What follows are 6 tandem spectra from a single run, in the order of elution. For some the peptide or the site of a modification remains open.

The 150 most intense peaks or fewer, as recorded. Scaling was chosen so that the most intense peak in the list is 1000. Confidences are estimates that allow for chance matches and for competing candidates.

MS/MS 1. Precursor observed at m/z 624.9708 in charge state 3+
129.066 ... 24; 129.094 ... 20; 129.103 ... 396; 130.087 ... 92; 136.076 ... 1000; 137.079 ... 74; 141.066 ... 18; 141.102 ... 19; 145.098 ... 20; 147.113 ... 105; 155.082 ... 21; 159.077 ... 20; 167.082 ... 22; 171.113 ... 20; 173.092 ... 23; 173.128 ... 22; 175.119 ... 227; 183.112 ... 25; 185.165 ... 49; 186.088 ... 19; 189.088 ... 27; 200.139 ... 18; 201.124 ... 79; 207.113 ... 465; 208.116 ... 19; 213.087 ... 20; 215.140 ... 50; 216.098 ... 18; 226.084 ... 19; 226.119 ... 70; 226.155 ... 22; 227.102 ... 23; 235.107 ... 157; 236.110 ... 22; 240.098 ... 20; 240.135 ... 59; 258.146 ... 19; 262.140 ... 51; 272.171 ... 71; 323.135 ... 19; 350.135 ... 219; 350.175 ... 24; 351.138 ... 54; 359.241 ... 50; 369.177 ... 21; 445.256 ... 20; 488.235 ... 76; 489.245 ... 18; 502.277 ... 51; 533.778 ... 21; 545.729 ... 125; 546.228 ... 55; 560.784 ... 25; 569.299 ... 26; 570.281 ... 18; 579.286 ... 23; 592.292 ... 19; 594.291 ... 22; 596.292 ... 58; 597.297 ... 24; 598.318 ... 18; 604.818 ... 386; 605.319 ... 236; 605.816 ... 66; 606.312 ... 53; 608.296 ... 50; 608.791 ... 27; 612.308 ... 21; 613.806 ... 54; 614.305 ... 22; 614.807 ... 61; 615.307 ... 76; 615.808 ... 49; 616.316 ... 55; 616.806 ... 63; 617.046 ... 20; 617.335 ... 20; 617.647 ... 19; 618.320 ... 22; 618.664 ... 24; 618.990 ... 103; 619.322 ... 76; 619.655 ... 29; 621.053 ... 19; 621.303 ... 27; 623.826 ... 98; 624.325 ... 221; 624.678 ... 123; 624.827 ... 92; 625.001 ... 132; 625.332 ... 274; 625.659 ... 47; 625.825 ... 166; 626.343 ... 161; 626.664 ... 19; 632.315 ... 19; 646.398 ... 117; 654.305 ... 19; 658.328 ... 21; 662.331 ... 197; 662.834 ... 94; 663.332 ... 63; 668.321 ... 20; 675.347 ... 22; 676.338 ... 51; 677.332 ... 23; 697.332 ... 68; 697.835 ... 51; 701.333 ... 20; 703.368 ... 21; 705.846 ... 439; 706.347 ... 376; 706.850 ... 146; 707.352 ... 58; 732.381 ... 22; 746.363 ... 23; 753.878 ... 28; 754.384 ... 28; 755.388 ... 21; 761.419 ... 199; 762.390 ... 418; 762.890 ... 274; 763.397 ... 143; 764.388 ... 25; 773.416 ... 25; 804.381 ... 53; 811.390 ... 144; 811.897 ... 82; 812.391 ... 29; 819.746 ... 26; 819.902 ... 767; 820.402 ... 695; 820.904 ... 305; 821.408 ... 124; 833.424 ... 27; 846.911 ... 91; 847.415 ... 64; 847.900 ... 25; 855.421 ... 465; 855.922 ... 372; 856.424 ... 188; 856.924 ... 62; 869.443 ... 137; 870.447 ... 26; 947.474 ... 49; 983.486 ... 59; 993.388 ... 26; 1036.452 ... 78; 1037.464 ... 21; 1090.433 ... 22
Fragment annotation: 136.08 is Y immonium; 137.08 is Y immonium+i; 173.13 is int(LS-CO); 175.12 is y1; 183.11 is int(LS-H2O); 186.09 is int(AN); 201.12 is int(LS); 207.11 is a2; 208.12 is a2+i; 235.11 is b2; 236.11 is b2+i; 350.14 is b3; 351.14 is b3+i; 359.24 is y3; 533.78 is y8^2; 560.78 is y9-NH3^2; 569.30 is y9^2; 604.82 is y10^2; 605.32 is y10^2+i; 605.82 is y10^2+2i; 662.33 is y11^2; 662.83 is y11^2+i; 663.33 is y11^2+2i; 697.33 is y12-NH3^2; 697.84 is y12-NH3^2+i; 705.85 is y12^2; 706.35 is y12^2+i; 706.85 is y12^2+2i; 707.35 is y12^2+3i; 753.88 is y13-NH3^2; 754.38 is y13-NH3^2+i; 762.39 is y13^2; 762.89 is y13^2+i; 763.40 is y13^2+2i; 811.39 is y14-NH3^2; 811.90 is y14-NH3^2+i; 819.90 is y14^2; 820.40 is y14^2+i; 820.90 is y14^2+2i; 821.41 is y14^2+3i; 846.91 is y15-NH3^2; 847.42 is y15-NH3^2+i; 855.42 is y15^2; 855.92 is y15^2+i; 856.42 is y15^2+2i; 856.92 is y15^2+3i
Possible peptides:
1) YADLSDAANRNH(+57.02)EALR: 65%
Measured neutral mass: 1871.891 Da

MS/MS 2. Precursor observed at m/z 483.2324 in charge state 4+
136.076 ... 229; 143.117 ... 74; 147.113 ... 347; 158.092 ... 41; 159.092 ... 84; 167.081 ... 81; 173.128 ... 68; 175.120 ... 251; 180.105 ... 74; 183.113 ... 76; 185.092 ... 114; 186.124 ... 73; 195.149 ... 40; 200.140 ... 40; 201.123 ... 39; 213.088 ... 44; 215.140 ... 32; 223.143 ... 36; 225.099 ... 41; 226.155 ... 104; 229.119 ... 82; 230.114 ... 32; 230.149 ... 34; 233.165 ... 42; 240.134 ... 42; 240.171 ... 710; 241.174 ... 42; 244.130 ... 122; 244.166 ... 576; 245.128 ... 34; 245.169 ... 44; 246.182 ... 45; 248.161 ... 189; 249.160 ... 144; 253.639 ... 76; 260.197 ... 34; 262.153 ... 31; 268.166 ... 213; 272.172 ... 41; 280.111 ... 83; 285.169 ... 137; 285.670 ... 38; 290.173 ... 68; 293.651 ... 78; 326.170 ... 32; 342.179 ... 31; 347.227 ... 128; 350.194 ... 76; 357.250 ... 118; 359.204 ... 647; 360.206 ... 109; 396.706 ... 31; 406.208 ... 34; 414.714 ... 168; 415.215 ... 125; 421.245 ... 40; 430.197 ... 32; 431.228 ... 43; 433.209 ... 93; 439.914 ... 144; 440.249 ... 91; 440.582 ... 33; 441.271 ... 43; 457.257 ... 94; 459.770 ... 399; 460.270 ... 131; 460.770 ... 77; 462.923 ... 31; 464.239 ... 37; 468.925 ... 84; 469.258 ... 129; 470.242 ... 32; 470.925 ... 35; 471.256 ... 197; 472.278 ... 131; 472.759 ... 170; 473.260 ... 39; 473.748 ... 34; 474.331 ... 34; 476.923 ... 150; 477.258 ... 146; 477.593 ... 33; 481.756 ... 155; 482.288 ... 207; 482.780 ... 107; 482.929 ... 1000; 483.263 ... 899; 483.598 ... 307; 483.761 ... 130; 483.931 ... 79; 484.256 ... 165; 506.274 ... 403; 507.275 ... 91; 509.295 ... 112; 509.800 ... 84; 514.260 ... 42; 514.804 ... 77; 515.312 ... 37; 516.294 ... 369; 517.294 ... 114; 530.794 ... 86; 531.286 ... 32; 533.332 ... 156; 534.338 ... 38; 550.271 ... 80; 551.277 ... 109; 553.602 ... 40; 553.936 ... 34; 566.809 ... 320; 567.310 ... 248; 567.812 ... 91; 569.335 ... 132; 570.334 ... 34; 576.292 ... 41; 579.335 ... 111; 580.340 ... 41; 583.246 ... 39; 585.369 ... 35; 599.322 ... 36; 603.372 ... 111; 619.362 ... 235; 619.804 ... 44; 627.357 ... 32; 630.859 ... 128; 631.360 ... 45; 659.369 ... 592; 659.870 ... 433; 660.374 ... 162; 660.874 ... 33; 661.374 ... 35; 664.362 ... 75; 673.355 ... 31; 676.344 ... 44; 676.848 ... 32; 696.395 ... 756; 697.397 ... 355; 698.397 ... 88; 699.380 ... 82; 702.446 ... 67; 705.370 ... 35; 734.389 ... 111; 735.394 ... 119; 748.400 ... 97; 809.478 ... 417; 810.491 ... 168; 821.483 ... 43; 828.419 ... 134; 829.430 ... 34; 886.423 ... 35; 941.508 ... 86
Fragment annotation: no ion series assigned
Possible peptides: unknown
Measured neutral mass: 1928.900 Da

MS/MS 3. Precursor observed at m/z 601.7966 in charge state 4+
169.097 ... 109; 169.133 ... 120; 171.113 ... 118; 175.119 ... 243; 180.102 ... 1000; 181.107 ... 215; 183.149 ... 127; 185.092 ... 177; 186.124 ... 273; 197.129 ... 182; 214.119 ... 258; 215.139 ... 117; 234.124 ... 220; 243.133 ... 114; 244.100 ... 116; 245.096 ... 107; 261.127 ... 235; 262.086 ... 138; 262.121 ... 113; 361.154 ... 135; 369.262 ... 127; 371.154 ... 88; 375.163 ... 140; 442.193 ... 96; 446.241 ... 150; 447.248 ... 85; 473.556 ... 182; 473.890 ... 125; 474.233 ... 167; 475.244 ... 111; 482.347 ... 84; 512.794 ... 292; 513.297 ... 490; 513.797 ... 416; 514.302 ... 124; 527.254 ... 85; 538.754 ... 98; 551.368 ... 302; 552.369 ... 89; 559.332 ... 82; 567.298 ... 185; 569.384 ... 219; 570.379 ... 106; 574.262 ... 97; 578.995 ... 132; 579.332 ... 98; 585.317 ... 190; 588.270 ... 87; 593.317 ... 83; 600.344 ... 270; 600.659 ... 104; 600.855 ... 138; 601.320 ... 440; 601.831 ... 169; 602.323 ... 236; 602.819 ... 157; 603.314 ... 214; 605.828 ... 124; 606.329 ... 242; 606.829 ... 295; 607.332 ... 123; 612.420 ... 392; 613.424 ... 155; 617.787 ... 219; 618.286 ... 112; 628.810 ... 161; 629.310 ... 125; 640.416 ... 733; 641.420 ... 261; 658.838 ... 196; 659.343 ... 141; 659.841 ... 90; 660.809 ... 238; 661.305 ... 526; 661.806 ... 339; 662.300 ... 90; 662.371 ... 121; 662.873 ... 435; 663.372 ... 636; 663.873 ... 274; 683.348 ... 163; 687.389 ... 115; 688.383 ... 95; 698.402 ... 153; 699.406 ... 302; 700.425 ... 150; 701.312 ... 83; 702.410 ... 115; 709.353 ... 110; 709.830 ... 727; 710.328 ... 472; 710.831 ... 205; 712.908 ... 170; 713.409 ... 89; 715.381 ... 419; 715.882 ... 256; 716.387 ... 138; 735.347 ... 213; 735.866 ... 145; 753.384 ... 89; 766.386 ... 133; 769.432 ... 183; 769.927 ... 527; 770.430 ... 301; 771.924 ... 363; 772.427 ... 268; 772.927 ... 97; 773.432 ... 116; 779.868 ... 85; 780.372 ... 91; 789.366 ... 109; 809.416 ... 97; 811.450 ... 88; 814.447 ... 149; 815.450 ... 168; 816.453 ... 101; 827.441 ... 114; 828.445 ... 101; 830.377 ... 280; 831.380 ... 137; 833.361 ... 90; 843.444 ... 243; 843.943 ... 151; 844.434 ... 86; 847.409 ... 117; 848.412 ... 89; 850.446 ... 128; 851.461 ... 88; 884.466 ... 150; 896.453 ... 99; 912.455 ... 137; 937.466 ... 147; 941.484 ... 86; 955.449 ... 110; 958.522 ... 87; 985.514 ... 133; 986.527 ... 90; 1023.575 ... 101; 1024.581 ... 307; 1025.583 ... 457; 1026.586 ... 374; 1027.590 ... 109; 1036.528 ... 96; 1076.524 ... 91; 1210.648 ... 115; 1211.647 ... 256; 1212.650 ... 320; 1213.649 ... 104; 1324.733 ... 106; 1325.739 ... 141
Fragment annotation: 175.12 is y1; 473.56 is y13^3; 473.89 is y13^3+i; 538.75 is y9^2; 559.33 is y4; 585.32 is b4; 617.79 is y11^2; 618.29 is y11^2+i; 661.31 is y12^2; 661.81 is y12^2+i; 688.38 is y5; 698.40 is b5; 699.41 is b5+i; 701.31 is y13-NH3^2; 709.83 is y13^2; 710.33 is y13^2+i; 710.83 is y13^2+2i; 779.87 is y15-H2O^2; 780.37 is y15-H2O^2+i; 827.44 is b6; 828.45 is b6+i; 884.47 is b7; 985.51 is b8
Possible peptides:
1) ERWLLEGTPSSASEGDEDLRR at M+1: 98%
Formula: C100H159N31O38 | Theoretical neutral mass: 2402.1462 Da | Intensity explained: 17% | Cleavages seen: 11 of 20 | Measured neutral mass: 2403.157 Da (M+1 peak)

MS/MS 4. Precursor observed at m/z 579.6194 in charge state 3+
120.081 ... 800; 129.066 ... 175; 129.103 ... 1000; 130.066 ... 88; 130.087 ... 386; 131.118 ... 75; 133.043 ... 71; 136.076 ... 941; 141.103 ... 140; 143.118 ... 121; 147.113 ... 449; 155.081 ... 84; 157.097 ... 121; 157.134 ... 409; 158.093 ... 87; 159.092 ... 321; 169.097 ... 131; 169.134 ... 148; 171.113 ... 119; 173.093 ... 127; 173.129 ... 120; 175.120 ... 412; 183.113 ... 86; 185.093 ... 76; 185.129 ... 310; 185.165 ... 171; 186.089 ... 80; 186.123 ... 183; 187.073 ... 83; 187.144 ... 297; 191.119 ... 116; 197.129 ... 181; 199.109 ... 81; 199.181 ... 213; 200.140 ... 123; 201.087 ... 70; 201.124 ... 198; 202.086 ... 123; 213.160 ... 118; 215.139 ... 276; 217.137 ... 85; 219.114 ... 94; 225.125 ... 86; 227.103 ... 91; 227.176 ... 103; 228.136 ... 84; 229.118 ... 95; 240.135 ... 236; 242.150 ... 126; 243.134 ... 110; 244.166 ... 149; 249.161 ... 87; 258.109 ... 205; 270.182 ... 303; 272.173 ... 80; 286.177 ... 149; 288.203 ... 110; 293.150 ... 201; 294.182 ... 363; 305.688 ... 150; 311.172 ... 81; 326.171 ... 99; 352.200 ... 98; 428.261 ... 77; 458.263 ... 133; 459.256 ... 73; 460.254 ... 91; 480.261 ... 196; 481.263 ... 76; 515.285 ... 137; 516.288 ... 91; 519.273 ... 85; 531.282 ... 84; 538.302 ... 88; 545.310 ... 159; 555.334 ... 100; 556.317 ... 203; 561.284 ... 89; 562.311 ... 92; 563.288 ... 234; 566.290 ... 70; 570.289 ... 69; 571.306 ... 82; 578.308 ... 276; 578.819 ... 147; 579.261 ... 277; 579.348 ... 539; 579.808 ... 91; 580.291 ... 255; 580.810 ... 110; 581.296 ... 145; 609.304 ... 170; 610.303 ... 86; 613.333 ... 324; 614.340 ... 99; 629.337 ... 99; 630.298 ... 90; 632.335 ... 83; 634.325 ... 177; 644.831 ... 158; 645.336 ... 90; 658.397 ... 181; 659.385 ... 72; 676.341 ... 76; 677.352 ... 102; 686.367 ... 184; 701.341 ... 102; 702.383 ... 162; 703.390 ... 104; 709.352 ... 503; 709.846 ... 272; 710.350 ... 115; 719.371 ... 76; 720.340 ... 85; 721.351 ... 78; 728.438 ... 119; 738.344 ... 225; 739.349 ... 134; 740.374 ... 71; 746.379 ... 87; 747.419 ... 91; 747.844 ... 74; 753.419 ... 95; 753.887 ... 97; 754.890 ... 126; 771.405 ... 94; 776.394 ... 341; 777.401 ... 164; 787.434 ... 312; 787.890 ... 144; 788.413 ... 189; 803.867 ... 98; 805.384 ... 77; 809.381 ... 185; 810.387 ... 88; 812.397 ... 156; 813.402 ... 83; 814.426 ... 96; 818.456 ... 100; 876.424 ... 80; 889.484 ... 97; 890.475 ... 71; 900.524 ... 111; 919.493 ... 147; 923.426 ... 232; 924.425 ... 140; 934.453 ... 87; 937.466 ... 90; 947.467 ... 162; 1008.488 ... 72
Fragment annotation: 120.08 is F immonium; 129.10 is y1-H2O; 130.09 is y1-NH3; 147.11 is y1; 157.13 is a2; 159.09 is W immonium; 185.13 is b2; 294.18 is y2; 480.26 is y3; 481.26 is y3+i; 538.30 is b5-NH3; 609.30 is y4; 610.30 is y4+i; 686.37 is b6; 720.34 is y5-H2O; 738.34 is y5; 739.35 is y5+i; 803.87 is y13-NH3^2; 809.38 is y6; 810.39 is y6+i; 814.43 is b7; 923.43 is y7; 924.43 is y7+i
Possible peptides:
1) LAAK(+57.02)NMQNAEEWFK: 65%
Measured neutral mass: 1735.836 Da

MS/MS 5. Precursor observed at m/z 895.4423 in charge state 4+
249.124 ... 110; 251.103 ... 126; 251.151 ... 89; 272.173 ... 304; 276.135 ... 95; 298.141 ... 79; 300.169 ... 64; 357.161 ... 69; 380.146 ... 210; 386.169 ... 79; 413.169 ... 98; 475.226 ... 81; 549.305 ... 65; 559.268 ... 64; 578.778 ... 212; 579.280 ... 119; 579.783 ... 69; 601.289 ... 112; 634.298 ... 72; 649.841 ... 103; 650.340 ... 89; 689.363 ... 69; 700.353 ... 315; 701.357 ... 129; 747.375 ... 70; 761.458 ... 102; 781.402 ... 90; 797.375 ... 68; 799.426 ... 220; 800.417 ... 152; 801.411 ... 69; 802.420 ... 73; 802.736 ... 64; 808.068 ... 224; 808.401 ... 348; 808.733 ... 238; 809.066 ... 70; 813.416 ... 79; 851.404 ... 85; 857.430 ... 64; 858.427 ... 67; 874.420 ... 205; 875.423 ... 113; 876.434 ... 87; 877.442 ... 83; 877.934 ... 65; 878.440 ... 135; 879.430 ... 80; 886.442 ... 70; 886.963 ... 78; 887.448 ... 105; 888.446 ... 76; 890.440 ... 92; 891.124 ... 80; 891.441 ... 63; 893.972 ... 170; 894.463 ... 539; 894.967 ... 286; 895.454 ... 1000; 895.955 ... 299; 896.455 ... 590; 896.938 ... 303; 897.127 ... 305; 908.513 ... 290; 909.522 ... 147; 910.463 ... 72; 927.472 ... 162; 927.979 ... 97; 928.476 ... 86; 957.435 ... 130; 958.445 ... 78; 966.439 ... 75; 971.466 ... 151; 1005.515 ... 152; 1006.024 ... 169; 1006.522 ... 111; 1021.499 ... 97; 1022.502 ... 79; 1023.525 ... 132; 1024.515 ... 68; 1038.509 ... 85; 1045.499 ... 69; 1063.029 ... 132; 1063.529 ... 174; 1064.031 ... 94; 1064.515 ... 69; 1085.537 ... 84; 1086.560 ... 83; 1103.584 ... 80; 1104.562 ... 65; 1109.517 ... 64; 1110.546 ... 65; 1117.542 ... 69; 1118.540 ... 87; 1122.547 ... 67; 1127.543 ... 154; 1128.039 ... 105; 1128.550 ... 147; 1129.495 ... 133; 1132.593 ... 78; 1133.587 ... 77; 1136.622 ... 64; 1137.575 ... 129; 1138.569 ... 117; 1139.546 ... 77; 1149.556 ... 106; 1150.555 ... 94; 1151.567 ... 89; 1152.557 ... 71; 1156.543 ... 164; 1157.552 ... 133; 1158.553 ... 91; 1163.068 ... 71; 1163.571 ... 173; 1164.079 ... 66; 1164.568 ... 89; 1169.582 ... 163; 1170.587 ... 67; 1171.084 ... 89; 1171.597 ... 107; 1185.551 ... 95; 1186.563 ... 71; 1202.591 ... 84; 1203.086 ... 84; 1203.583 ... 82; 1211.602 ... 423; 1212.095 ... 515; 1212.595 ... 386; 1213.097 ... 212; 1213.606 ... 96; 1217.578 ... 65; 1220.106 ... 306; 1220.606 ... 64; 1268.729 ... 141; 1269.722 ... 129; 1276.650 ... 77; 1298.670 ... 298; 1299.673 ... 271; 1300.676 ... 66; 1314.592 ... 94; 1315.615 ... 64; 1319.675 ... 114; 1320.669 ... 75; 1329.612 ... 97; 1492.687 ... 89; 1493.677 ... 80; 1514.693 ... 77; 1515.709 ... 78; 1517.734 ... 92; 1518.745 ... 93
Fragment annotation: 298.14 is int(PAE); 357.16 is b3; 386.17 is int(VGDN); 413.17 is int(PAED); 601.29 is b5; 700.35 is b6; 701.36 is b6+i; 781.40 is b7-H2O; 799.43 is b7; 808.07 is y22^3; 808.40 is y22^3+i; 808.73 is y22^3+2i; 809.07 is y22^3+3i; 813.42 is y14^2; 908.51 is y8; 909.52 is y8+i; 927.47 is y16^2; 927.98 is y16^2+i; 928.48 is y16^2+2i; 971.47 is b9; 1005.52 is y18^2; 1006.02 is y18^2+i; 1006.52 is y18^2+2i; 1023.53 is y9; 1063.03 is y19^2; 1063.53 is y19^2+i; 1064.03 is y19^2+2i; 1118.54 is y20-H2O^2; 1127.54 is y20^2; 1128.04 is y20^2+i; 1128.55 is a11; 1136.62 is y10; 1156.54 is b11; 1157.55 is b11+i; 1158.55 is b11+2i; 1163.07 is y21^2; 1163.57 is y21^2+i; 1164.08 is y21^2+2i; 1202.59 is y22-H2O^2; 1203.09 is y22-H2O^2+i; 1203.58 is y22-H2O^2+2i; 1211.60 is y22^2; 1212.10 is y22^2+i; 1212.60 is y22^2+2i; 1213.10 is y22^2+3i
Possible peptides:
1) C(+57.02)PVMLVVGDNAPAEDGVVEC(+57.02)NSKLDPTTTTFLK at M+1: 90%
Formula: C153H249N39O53S3 | Theoretical neutral mass: 3576.7150 Da | Intensity explained: 35% | Cleavages seen: 15 of 32 | Measured neutral mass: 3577.740 Da (M+1 peak)

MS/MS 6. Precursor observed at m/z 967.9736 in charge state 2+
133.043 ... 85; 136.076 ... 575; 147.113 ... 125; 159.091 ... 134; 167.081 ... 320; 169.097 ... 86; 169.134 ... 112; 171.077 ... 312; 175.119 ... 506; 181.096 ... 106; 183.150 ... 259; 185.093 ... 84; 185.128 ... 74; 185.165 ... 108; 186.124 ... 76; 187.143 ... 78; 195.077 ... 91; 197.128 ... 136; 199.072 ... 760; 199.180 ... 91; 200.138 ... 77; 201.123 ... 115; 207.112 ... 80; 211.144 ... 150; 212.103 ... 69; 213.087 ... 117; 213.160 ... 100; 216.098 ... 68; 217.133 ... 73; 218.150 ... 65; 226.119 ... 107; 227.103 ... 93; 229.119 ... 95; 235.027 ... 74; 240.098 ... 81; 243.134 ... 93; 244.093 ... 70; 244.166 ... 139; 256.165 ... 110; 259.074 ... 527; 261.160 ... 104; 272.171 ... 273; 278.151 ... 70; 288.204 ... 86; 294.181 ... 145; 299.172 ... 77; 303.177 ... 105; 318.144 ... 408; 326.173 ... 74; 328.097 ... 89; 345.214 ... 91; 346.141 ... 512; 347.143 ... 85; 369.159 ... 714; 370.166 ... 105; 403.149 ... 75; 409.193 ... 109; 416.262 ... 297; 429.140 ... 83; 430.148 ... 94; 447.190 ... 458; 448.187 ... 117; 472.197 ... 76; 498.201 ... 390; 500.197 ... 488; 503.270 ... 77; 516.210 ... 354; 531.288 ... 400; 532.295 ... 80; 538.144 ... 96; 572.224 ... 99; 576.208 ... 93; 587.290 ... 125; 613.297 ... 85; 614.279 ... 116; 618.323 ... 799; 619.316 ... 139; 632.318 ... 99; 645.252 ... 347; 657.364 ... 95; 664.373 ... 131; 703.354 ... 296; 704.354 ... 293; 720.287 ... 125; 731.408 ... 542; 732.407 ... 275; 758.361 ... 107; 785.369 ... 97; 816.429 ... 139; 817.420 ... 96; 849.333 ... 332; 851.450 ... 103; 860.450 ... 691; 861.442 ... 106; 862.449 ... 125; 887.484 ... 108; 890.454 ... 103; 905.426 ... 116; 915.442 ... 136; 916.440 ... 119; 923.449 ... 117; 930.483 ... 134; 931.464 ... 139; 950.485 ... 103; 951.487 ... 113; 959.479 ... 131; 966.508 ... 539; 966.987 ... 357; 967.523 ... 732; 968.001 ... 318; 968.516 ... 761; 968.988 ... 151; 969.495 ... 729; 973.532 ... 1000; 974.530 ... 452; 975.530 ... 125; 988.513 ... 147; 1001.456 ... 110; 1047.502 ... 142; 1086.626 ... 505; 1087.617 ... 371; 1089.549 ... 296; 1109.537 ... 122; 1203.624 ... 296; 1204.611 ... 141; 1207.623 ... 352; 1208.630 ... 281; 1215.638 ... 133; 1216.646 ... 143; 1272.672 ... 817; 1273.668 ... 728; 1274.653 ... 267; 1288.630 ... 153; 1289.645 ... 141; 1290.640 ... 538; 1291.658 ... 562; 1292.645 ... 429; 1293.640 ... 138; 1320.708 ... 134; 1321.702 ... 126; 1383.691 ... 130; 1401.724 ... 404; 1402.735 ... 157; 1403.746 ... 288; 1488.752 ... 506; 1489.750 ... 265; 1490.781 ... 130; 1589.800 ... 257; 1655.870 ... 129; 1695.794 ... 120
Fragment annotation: 171.08 is a2; 175.12 is y1; 199.07 is b2; 201.12 is int(IS); 229.12 is int(DI); 243.13 is int(EI); 303.18 is y2; 318.14 is a3; 346.14 is b3; 347.14 is b3+i; 403.15 is int(SEGE); 416.26 is y3; 447.19 is b4; 516.21 is b5-H2O; 531.29 is y4; 532.30 is y4+i; 618.32 is y5; 645.25 is b6-H2O; 720.29 is b7; 731.41 is y6; 732.41 is y6+i; 849.33 is b8; 860.45 is y7; 973.53 is y8; 974.53 is y8+i; 975.53 is y8+2i; 1086.63 is y9; 1272.67 is y11; 1273.67 is y11+i; 1383.69 is y12-H2O; 1401.72 is y12; 1402.74 is y12+i; 1488.75 is y13; 1489.75 is y13+i; 1589.80 is y14
Possible peptides:
1) (+26.02)-DGFTSEGEILEISDIQR: 90%
Theoretical neutral mass: 1933.9269 Da | Error: +3.0 ppm | Intensity explained: 39% | Cleavages seen: 15 of 16 | Measured neutral mass: 1933.933 Da

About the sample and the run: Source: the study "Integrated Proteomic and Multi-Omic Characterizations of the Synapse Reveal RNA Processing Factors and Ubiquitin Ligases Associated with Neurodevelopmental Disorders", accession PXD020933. The study's record names Homo sapiens and Mus musculus. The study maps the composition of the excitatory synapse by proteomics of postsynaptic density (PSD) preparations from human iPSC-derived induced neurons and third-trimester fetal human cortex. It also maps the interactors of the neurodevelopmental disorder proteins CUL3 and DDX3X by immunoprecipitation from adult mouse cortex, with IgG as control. The protease used was trypsin. MS2 spectra: HCD, acquired on Q Exactive.